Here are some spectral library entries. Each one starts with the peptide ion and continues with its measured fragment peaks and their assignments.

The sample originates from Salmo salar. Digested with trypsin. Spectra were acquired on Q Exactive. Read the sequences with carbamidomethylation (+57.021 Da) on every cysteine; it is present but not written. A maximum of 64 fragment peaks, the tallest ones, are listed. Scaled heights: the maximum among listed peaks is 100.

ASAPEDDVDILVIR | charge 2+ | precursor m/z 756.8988
```
167.082 -> I=12
175.119 -> I=25 = y1
199.108 -> I=43 = PE-CO internal
212.103 -> I=21 = b3-H2O
227.103 -> I=41 = PE internal
242.150 -> I=23
271.176 -> I=6 = y2-NH3
288.203 -> I=18 = y2
299.172 -> I=24
342.130 -> I=28 = PED internal
370.245 -> I=6 = y3-NH3
387.271 -> I=18 = y3
413.168 -> I=6 = APED internal
439.145 -> I=5
446.262 -> I=8
457.157 -> I=42 = PEDD internal
481.243 -> I=3
500.356 -> I=30 = y4
528.231 -> I=8
556.226 -> I=10 = PEDDV internal
559.345 -> I=13
613.439 -> I=61 = y5
633.340 -> I=8 = y11-H2O 2+
642.346 -> I=66 = y11 2+
653.243 -> I=5
671.246 -> I=16
674.372 -> I=8
728.467 -> I=67 = y6
766.329 -> I=2
784.345 -> I=4
787.459 -> I=8
827.536 -> I=47 = y7
853.395 -> I=2
870.417 -> I=2
897.425 -> I=4
902.482 -> I=18
926.165 -> I=1
942.562 -> I=43 = y8
1001.554 -> I=7
1040.568 -> I=2 = y9-NH3
1057.590 -> I=100 = y9
1098.565 -> I=2
1115.596 -> I=14
1168.622 -> I=13 = y10-H2O
1186.633 -> I=69 = y10
1189.616 -> I=1
1214.649 -> I=3
1265.674 -> I=2 = y11-H2O
1271.685 -> I=16
1283.687 -> I=58 = y11
1354.727 -> I=2 = y12
```
Estimated confidence: confident